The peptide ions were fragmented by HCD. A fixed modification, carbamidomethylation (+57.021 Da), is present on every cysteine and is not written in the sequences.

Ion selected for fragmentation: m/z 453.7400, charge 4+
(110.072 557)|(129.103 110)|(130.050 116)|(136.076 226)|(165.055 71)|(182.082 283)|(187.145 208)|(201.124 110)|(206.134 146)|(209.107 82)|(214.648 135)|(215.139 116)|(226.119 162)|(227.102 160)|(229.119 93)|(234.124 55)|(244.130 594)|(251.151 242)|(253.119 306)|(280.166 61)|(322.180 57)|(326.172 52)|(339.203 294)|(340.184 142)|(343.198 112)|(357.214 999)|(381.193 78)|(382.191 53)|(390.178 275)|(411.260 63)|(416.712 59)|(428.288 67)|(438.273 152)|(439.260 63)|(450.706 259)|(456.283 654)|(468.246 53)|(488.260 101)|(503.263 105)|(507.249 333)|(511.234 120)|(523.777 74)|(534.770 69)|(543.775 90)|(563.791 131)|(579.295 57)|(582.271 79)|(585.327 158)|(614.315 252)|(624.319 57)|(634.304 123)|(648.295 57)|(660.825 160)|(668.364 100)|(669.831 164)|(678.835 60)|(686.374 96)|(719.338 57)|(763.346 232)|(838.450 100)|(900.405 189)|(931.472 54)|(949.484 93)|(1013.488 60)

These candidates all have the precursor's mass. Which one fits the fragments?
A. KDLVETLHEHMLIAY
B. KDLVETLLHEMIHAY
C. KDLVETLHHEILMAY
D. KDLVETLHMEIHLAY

B - KDLVETLLHEMIHAY. Matched b and y ions stand at 12 for A, 18 for B, 12 for C and 13 for D.

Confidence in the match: 99%
Annotation: 110.072 -> Imm-H, 136.076 -> Imm-Y, 182.082 -> y1, 187.145 -> internal TL-CO, 201.124 -> internal DL-CO, 215.139 -> internal TL, 226.119 -> b2-H2O, 227.102 -> b2-NH3, 229.119 -> internal DL, 244.130 -> b2, 251.151 -> internal LH, 253.119 -> y2, 339.203 -> b3-H2O, 340.184 -> b3-NH3, 357.214 -> b3, 382.191 -> internal MIH, 390.178 -> y3, 428.288 -> a4, 438.273 -> b4-H2O, 439.260 -> b4-NH3, 450.706 -> y7++, 456.283 -> b4, 503.263 -> y4, 507.249 -> y8++, 511.234 -> internal LHEM, 563.791 -> y9++, 585.327 -> b5, 614.315 -> y10++, 634.304 -> y5, 668.364 -> b6-H2O, 669.831 -> y11-H2O++, 678.835 -> y11++, 686.374 -> b6, 763.346 -> y6, 900.405 -> y7, 1013.488 -> y8